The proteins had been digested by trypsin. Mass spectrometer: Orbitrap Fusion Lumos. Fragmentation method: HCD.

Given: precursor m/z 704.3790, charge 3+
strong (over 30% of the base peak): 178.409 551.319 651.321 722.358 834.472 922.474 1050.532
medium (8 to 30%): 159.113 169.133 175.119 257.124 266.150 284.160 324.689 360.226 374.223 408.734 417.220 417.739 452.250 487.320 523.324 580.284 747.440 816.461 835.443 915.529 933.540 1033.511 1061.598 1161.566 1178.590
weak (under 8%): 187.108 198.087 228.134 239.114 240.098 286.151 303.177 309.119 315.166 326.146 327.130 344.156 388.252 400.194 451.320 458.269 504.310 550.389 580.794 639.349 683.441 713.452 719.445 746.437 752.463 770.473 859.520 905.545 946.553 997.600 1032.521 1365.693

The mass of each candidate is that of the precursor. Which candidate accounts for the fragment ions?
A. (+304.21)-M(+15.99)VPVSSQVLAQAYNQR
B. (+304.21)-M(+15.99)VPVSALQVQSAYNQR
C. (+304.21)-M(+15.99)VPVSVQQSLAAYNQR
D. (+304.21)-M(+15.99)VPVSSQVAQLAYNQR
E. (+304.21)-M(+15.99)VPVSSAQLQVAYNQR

The peptide is (+304.21)-M(+15.99)VPVSVQQSLAAYNQR (C). Matched b and y ions by option: 9 for A, 9 for B, 16 for C, 9 for D and 9 for E.

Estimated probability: 99%
Fragment matches: 159.11 = int(VS-CO); 175.12 = y1; 187.11 = int(VS); 228.13 = int(VQ); 257.12 = int(QQ); 266.15 = int(PVS-H2O); 284.16 = int(PVS); 286.15 = y2-NH3; 303.18 = y2; 315.17 = int(SVQ); 326.15 = int(QQS-H2O); 344.16 = int(QQS); 400.19 = y3-NH3; 417.22 = y3; 452.25 = b1; 487.32 = b2-CH4SO; 523.32 = a2; 551.32 = b2; 580.28 = y4; 580.79 = y10-H2O 2+; 639.35 = int(PVSVQQ); 651.32 = y5; 683.44 = b4-CH4SO; 719.45 = a4; 722.36 = y6; 747.44 = b4; 770.47 = b5-CH4SO; 816.46 = b5-H2O; 834.47 = b5; 835.44 = y7; 905.55 = a6; 915.53 = b6-H2O; 922.47 = y8; 933.54 = b6; 997.60 = b7-CH4SO; 1032.52 = y9-H2O; 1033.51 = y9-NH3; 1050.53 = y9; 1061.60 = b7; 1161.57 = y10-NH3; 1178.59 = y10
Likely co-fragmented peptide: (+304.21)-QAIELSPDNQYVK(+304.21), charge 3, m/z 705.06; its peaks: 451.32 = y1; 504.31 = b2; 550.39 = y2; 713.45 = y3; 746.44 = b4; 859.52 = b5; 946.55 = b6